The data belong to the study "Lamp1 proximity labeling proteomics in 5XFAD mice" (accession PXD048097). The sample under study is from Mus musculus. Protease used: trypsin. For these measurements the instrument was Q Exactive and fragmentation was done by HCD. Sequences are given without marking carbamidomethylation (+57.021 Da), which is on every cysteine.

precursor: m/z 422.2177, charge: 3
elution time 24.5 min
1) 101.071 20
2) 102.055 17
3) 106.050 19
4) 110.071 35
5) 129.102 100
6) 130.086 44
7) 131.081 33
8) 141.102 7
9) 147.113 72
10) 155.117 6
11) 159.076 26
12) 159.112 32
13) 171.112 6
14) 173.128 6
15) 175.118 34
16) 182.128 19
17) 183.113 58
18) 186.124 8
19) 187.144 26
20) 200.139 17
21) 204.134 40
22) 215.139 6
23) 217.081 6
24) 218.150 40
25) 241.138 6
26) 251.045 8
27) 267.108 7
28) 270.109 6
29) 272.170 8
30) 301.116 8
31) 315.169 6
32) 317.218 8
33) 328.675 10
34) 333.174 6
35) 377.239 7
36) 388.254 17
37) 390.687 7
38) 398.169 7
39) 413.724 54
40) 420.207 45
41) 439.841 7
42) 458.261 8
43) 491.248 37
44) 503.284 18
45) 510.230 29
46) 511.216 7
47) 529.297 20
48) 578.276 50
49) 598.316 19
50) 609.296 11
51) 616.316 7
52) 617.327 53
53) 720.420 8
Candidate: KLESASASASEGK
Estimated confidence: near certain, 99%
Other contenders: none
Molecular formula: C51H89N15O22; Calculated monoisotopic mass: 1263.6307 Da; Precursor error: +0.5 ppm; Cleavages seen: 8 of 12; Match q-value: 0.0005; From protein: Caskin-1 (Caskin1, Q6P9K8); Position in protein: 464-476; Measured neutral mass: 1263.631 Da; Stretches of unproven order: K1-S4, S6-A7
Annotation:
y1	147.11
y2	204.13
y3	333.17
y4	420.21
y5	491.25
y6	578.28
b4	458.26
b5	529.30
y1-H2O	129.10
y1-NH3	130.09
y2-H2O	186.12
y3-H2O	315.17
b6-H2O	598.32
immonium E	102.06
Probably mixed in: QVNDAVAK (2+), giving y2 218.15, y3 317.22, y4 388.25, y5 503.28, y6 617.33